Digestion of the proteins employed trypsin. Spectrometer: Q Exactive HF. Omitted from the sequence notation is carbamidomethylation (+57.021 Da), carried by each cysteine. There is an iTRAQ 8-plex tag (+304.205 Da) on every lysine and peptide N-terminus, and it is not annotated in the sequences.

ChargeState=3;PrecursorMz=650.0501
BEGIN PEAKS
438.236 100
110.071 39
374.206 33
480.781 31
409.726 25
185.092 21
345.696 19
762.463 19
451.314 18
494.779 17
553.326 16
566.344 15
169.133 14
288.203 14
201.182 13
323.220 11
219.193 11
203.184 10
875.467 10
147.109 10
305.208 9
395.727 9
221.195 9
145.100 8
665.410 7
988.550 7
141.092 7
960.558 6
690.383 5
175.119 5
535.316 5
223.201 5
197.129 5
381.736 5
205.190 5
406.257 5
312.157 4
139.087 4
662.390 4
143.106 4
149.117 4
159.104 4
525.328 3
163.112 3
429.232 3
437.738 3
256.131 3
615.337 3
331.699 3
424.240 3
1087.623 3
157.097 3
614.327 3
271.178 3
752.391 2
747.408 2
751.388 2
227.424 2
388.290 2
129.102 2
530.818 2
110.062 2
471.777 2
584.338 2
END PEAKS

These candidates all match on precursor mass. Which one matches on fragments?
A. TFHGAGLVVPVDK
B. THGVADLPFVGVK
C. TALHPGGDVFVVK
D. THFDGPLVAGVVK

A.

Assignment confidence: secure, 99%
Fragment assignments:
immonium H 110.071
internal-VP-CO 169.133
internal-VP 197.129
internal-PVD 312.157
b3^2 345.696
b4^2 374.206
y4^2 381.736
b1 406.257
b5^2 409.726
b6-H2O^2 429.232
b6^2 438.236
y1 451.314
b7^2 494.779
a2 525.328
b2-H2O 535.316
b2 553.326
y2 566.344
a3 662.390
y3 665.410
b3 690.383
b4 747.408
y4 762.463
b6 875.467
a7 960.558
b7 988.550
b8 1087.623